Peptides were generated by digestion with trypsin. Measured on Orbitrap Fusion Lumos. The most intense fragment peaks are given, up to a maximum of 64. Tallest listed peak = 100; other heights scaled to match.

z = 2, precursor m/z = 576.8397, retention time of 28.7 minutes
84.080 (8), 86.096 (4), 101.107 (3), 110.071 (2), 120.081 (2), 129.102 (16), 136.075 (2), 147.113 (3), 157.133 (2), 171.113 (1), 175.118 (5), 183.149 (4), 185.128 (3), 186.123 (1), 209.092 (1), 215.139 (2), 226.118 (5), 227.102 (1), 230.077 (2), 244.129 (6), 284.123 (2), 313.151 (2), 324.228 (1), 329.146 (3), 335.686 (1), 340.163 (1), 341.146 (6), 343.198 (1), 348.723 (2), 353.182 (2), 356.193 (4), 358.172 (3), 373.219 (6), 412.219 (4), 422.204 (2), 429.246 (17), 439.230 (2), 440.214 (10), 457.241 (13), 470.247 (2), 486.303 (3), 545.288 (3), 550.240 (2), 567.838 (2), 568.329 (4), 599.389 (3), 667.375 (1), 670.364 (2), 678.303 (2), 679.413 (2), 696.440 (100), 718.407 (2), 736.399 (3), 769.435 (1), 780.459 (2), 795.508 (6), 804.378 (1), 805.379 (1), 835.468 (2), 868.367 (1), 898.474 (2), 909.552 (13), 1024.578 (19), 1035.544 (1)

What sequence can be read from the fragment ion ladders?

Charge 2+ and m/z 576.8397 put the neutral mass of the precursor at 1151.665 Da.

Starting from water plus a proton (19.018), the y series reads from the C-terminus:
y1 175.118: +156.100 = R
y3 373.219: +198.101 = maybe P + T; order not shown
y4 486.303: +113.084 = L/I
y5 599.389: +113.086 = L/I
y6 696.440: +97.051 = P
y7 795.508: +99.068 = V
y8 909.552: +114.044 = N
y9 1024.578: +115.026 = D
Step from the last y ion to MH+: 128.09 = K

b series read N-terminus first; origin at a proton (1.007):
b2 244.129: +243.122 = maybe D + K, or R + S; order not shown
b3 358.172: +114.043 = N
b4 457.241: +99.069 = V
b6 667.375: +210.134 = maybe L/I + P; order not shown
b7 780.459: +113.084 = L/I
From the end of the b ladder to the whole peptide (MH+, less water): 354.20 = a gap (residues unknown)

Together the steps give KDNVPLL[gap 198.101]R, with each open stretch written as its mass. Each L may be isoleucine.

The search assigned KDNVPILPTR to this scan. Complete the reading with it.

The gap of 198.101 is PT, calculated 198.100.
Total: 1151.666 Da calculated, 1151.665 Da from the precursor.

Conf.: 0.99
Peaks accounted for:
696.440: y6+
1024.578: y9+
429.246: a4+
457.241: b4+
909.552: y8+
440.214: b4-NH3+
84.080: immonium K-NH3
244.129: b2+
341.146: b3-NH3+
795.508: y7+
373.219: y3+
175.118: y1+
226.118: b2-H2O+
356.193: y3-NH3+
86.096: immonium L/I
568.329: parent-NH3++
329.146: internal-DNV
486.303: y4+
599.389: y5+
358.172: b3+
101.107: a1+
230.077: internal-DN
679.413: y6-NH3+
439.230: b4-H2O+
348.723: y6++
780.459: b7+
567.838: parent-H2O++
667.375: b6+
324.228: internal-PIL
227.102: b2-NH3+
340.163: b3-H2O+
Likely also present: RANQISVEIKQDLSK (3+), giving y1+ 147.113, b4+ 470.247, b6+ 670.364, y6+ 718.407, b7+ 769.435, b8+ 898.474